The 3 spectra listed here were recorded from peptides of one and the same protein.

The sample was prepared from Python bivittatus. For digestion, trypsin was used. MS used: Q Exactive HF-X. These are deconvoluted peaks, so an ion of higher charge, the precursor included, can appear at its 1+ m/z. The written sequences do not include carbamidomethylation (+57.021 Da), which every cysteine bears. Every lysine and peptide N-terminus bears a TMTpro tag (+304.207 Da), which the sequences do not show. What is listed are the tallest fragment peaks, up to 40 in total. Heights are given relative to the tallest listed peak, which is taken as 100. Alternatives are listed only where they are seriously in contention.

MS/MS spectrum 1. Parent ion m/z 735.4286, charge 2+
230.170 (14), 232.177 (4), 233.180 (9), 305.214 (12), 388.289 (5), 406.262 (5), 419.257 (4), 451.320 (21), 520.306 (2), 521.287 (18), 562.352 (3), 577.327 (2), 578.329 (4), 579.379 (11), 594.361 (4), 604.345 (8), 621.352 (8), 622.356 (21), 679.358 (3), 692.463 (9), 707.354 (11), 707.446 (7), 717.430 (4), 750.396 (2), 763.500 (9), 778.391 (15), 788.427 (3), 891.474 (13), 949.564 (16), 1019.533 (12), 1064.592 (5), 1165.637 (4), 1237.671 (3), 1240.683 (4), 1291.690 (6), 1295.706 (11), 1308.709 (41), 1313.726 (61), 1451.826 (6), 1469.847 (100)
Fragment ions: {"451.320": "y1", "579.379": "y2", "692.463": "y3", "763.500": "y4", "949.564": "y6", "1064.592": "y7", "406.262": "b1", "521.287": "b2", "707.354": "b4", "778.391": "b5", "891.474": "b6", "1019.533": "b7", "562.352": "y2-NH3", "679.358": "a4", "750.396": "a5", "1469.847": "precursor", "305.214": "whole tag"}
Likeliest peptide: TDGEALQK
Certainty: 0.99

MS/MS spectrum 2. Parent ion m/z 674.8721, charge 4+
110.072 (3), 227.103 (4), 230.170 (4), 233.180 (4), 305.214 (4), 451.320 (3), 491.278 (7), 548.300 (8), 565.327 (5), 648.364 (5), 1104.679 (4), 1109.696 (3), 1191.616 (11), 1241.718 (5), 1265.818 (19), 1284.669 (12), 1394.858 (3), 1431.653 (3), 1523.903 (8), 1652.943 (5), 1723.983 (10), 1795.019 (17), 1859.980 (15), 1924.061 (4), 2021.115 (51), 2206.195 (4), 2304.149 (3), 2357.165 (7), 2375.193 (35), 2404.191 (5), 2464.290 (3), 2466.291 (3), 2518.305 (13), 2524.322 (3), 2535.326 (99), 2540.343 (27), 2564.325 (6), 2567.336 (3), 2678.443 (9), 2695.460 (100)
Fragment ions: {"451.320": "y1", "1265.818": "y5", "1394.858": "y6", "1523.903": "y7", "1652.943": "y8", "1723.983": "y9", "1795.019": "y10", "1924.061": "y11", "2021.115": "y12", "2206.195": "y14", "491.278": "b2", "548.300": "b3", "1431.653": "b11", "305.214": "whole tag"}
Likeliest peptide: GEGQPEAAEEEPRKEK
Certainty: 0.99

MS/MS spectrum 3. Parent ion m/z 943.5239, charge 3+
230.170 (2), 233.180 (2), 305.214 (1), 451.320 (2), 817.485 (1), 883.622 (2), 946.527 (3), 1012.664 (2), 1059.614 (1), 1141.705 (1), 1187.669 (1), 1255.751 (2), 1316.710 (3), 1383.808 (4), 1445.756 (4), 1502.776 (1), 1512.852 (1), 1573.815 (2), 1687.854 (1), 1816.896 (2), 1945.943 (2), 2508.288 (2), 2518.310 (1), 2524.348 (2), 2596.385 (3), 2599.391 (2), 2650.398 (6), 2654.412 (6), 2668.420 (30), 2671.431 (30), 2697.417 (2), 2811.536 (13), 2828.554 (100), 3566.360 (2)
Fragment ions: {"451.320": "y1", "883.622": "y2", "1012.664": "y3", "1141.705": "y4", "1255.751": "y5", "1383.808": "y7", "1512.852": "y8", "817.485": "b5", "946.527": "b6", "1059.614": "b7", "1187.669": "b9", "1316.710": "b10", "1445.756": "b11", "1502.776": "b12", "1573.815": "b13", "1687.854": "b14", "1816.896": "b15", "1945.943": "b16", "2828.554": "precursor", "305.214": "whole tag"}
Likeliest peptide: RGAVEEIGAEEGANEEKK
Certainty: 0.99

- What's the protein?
  Matrix-remodeling-associated protein 7 isoform X1 (MXRA7, A0A9F2WC86).

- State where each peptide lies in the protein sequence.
  TDGEALQK (59-66), GEGQPEAAEEEPRKEK (67-82), RGAVEEIGAEEGANEEKK (97-114).

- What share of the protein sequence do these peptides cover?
  Of 273 residues, they cover 42 (15%).